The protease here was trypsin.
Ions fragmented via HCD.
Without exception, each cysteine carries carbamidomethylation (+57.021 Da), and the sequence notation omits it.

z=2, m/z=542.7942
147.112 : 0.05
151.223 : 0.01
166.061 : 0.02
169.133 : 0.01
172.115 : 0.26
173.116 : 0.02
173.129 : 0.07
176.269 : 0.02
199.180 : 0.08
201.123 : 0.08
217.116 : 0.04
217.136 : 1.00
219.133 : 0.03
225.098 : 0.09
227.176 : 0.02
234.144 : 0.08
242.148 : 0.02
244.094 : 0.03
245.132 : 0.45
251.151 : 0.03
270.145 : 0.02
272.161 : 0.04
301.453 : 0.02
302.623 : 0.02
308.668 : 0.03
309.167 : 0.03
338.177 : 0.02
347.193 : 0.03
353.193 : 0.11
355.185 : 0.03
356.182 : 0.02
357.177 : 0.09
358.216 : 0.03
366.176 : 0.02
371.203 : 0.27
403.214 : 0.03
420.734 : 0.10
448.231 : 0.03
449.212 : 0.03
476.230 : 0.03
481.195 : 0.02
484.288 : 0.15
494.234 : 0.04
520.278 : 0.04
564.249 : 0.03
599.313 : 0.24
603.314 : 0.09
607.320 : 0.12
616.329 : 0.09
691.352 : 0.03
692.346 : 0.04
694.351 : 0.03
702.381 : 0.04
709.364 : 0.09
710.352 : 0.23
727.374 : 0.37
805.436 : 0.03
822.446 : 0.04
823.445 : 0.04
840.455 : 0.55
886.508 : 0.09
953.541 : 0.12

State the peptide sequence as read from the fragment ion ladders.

From precursor m/z 542.7942 and charge 2+, the neutral mass comes to 1083.574 Da.

y ladder, starting at 19.018 for water plus a proton, read from the C-terminus:
y1 147.112: +128.094 = K
y2 234.144: +87.032 = S
y3 371.203: +137.059 = H
y4 484.288: +113.085 = L/I
y5 599.313: +115.025 = D
y6 727.374: +128.061 = Q
y7 840.455: +113.081 = L/I
y8 953.541: +113.086 = L/I
From the last y ion to the whole peptide (MH+): 131.04 = M

Reading the b ions from the N-terminus, with a proton (1.007) as the start:
b2 245.132: +244.125 = maybe F + P, or L/I + M; order not shown
b3 358.216: +113.084 = L/I

Record: peptide MLIQDIHSK, matched; mass 1083.575 Da, calculated. The ladders do not distinguish L from I.

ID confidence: 99%
Peak assignments: 217.136 (a2), 840.455 (y7), 245.132 (b2), 727.374 (y6), 371.203 (y3), 599.313 (y5), 710.352 (y6-NH3), 484.288 (y4), 953.541 (y8), 353.193 (y3-H2O), 420.734 (y7²⁺), 357.177 (internal IQD), 225.098 (internal HS), 709.364 (y6-H2O), 234.144 (y2), 199.180 (internal LI-CO), 147.112 (y1), 823.445 (y7-H2O 13C), 217.116 (y2-NH3), 494.234 (internal QDIH), 822.446 (y7-H2O), 358.216 (b3), 251.151 (internal IH), 244.094 (internal QD), 355.185 (y6-H2O²⁺), 242.148 (internal IQ), 366.176 (internal DIH), 227.176 (internal LI)